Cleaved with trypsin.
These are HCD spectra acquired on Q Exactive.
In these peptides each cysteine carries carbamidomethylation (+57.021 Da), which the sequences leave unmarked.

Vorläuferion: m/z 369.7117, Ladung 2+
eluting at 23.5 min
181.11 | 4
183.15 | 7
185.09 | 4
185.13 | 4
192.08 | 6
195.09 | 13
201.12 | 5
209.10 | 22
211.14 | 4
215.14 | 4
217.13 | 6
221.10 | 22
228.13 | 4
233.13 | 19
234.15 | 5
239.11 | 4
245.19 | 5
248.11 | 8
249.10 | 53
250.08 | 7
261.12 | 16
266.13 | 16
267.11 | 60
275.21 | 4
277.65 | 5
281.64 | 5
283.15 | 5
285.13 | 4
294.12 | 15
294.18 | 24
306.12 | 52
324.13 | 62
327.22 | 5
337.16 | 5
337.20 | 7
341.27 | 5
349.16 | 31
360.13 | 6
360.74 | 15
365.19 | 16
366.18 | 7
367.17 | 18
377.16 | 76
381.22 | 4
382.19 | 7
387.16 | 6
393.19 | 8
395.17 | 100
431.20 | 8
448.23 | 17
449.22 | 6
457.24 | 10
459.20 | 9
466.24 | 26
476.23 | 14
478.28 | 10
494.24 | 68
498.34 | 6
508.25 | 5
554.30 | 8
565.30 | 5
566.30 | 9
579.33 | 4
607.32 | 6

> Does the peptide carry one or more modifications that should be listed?
Nope.

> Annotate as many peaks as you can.
245.19: y2 +IL
267.11: b2 +EH
324.13: b3 +G
395.17: b4 +A
494.24: b5 +V
607.32: b6 +I
249.10: b2-H2O
306.12: b3-H2O
377.16: b4-H2O
476.23: b5-H2O
239.11: a2
367.17: a4
466.24: a5
579.33: a6
195.09: internal HG
228.13: internal GAV
266.13: internal HGA
365.19: internal HGAV

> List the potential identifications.
EHGAVIL
Reliability: 95%

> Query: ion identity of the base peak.
The ion at m/z 395.17 is b4, corresponding to the first 4 residues (EHGA), charge 1+.

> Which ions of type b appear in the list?
b2, b3, b4, b5 and b6.